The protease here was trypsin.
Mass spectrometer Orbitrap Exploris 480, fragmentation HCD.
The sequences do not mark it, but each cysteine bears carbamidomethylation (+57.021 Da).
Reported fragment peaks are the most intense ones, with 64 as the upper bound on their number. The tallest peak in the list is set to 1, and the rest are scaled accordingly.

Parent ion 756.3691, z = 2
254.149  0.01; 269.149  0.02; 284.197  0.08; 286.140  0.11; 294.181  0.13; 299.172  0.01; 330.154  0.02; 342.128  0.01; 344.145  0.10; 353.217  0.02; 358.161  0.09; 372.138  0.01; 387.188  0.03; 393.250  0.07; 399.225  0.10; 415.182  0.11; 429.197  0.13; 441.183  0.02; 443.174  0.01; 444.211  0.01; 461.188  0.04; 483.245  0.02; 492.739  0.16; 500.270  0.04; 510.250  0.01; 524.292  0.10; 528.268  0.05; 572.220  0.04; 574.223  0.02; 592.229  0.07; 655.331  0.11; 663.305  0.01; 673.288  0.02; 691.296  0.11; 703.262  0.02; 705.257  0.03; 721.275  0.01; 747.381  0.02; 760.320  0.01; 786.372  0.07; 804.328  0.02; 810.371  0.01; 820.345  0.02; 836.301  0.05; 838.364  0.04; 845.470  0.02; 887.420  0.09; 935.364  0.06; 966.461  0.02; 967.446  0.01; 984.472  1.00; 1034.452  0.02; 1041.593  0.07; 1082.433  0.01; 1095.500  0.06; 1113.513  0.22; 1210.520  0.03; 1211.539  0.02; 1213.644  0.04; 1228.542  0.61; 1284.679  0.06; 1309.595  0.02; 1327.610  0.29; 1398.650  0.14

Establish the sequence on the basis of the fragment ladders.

Precursor (2+) at m/z 756.3691: neutral mass 1510.724 Da.

Reading from the C-terminal end, the y series starts at water plus a proton (19.018):
y2 294.181: +275.163 = a gap that may be F + K (this step gives no order)
y3 393.250: +99.069 = V
y4 524.292: +131.042 = M
y5 655.331: +131.039 = M
y6 786.372: +131.041 = M
y7 887.420: +101.048 = T
y8 984.472: +97.052 = P
y9 1113.513: +129.041 = E
y10 1228.542: +115.029 = D
y11 1327.610: +99.068 = V
y12 1398.650: +71.040 = A
Interval from the last y ion to the full peptide (MH+): 113.08 = L/I

Series: b; read from: N-terminus; start: a proton (1.007):
b? 284.197: +283.190 = a gap (residues unknown)
b? 399.225: +115.028 = D
b? 528.268: +129.043 = E

Partial sequence: LAVDEPTMMMV[gap 275.163]. Leu and Ile weigh the same, so both are written L.

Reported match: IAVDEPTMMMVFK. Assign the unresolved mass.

275.163 = FK (calculated 275.163)
Calculated mass 1510.723 Da; observed 1510.724 Da.

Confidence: secure, 99%
Fragment annotation: 284.197 b3, 286.140 AVD internal, 294.181 y2, 342.128 DEP internal, 344.145 VDE internal, 393.250 y3, 399.225 b4, 415.182 AVDE internal, 443.174 DEPT internal, 444.211 y7++, 461.188 PTMM internal, 492.739 y8++, 500.270 a5, 524.292 y4, 528.268 b5, 592.229 PTMMM internal, 655.331 y5, 691.296 PTMMMV internal, 786.372 y6, 887.420 y7, 966.461 y8-H2O, 967.446 y8-NH3, 984.472 y8, 1095.500 y9-H2O, 1113.513 y9, 1210.520 y10-H2O, 1228.542 y10, 1309.595 y11-H2O, 1327.610 y11, 1398.650 y12